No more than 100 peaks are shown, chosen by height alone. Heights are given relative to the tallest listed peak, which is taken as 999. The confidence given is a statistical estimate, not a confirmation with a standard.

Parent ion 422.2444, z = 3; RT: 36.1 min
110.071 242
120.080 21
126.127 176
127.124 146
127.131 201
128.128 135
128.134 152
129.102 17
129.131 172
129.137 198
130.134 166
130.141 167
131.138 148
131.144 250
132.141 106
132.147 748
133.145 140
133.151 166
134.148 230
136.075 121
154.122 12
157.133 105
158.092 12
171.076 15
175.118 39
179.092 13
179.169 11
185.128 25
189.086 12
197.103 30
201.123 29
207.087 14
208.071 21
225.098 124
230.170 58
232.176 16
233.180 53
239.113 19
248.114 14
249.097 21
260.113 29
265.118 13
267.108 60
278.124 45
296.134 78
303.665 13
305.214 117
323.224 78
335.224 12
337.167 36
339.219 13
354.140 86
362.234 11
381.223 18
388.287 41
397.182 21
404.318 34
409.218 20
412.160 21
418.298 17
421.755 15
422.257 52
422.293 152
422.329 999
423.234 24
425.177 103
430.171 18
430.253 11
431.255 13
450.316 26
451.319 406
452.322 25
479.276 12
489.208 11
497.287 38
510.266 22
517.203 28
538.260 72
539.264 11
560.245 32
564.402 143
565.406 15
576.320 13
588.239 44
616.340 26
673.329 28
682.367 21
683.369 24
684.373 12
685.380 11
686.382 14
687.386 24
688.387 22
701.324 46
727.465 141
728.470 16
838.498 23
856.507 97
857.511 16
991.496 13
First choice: LASHEYLK(tmtpro)
Assignment confidence: 99%
Elemental formula: C52[13C]7H94N12[15N]2O16 | Monoisotopic mass: 1263.7148 Da | Matched intensity: 72% | Bond coverage: 7 of 7 | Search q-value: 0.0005 | Observed mass: 1263.711 Da
Ion assignments: 110.071: imm(H); 126.127: tag reporter; 127.124: tag reporter; 127.131: tag reporter; 128.128: tag reporter; 128.134: tag reporter; 129.131: tag reporter; 129.137: tag reporter; 130.134: tag reporter; 130.141: tag reporter; 131.138: tag reporter; 131.144: tag reporter; 132.141: tag reporter; 132.147: tag reporter; 133.145: tag reporter; 133.151: tag reporter; 134.148: tag reporter; 136.075: imm(Y); 157.133: a2; 185.128: b2; 197.103: int(SH-CO); 207.087: int(SH-H2O); 225.098: int(SH); 239.113: int(HE-CO); 249.097: int(HE-H2O); 267.108: int(HE); 278.124: int(ASH-H2O); 296.134: int(ASH); 305.214: whole tag; 354.140: int(SHE); 381.223: a4; 409.218: b4; 412.160: int(HEY-H2O); 425.177: int(ASHE); 430.171: int(HEY); 451.319: y1; 452.322: y1 isotope; 497.287: y5^2+; 510.266: a5; 517.203: int(SHEY); 538.260: b5; 539.264: b5 isotope; 564.402: y2; 565.406: y2 isotope; 576.320: y7^2+; 673.329: a6; 701.324: b6; 727.465: y3; 728.470: y3 isotope; 838.498: y4-H2O; 856.507: y4; 857.511: y4 isotope

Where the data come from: The sample originates from Homo sapiens. The proteins were cleaved with trypsin. Instrument: Orbitrap Exploris 480; fragmentation: HCD.